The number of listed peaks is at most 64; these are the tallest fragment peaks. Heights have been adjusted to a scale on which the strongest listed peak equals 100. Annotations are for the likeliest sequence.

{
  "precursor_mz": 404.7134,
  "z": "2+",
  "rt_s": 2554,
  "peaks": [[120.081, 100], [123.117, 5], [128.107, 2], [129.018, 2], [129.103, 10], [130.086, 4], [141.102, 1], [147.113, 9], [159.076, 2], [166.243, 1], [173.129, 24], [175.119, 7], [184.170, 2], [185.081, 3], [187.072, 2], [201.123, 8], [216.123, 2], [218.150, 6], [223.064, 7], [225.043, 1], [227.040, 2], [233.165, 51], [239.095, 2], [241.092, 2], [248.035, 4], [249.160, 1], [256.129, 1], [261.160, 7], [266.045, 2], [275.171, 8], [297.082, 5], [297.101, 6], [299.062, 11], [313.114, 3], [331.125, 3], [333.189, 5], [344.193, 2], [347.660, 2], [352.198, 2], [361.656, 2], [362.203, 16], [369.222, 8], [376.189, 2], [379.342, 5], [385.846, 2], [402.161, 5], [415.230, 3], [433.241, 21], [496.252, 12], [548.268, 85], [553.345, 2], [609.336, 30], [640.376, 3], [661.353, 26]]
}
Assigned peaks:
* 147.113 = y1
* 218.150 = y2
* 275.171 = y3
* 362.203 = y4
* 433.241 = y5
* 548.268 = y6
* 661.353 = y7
* 261.160 = b2
* 376.189 = b3
* 129.103 = y1-H2O
* 130.086 = y1-NH3
* 201.123 = y2-NH3
* 344.193 = y4-H2O
* 415.230 = y5-H2O
* 233.165 = a2
* 159.076 = internal AS
* 187.072 = internal DA
* 331.125 = internal DASG
* 120.081 = immonium F
Matches:
#1 FLDASGAK (confidence 90%)
Modified residues: none | Chemical formula: C36H57N9O12 | Theoretical neutral mass: 807.4127 Da | Precursor error: -0.5 ppm | Stretches of unproven order: none

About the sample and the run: Organism: Homo sapiens. Recorded for this sample: strain: HCC827; material: cell lysate immunoprecipitate; extract: anti-V5 immunoprecipitation, in-gel digest. Digest: trypsin. Which fragmentation method? HCD.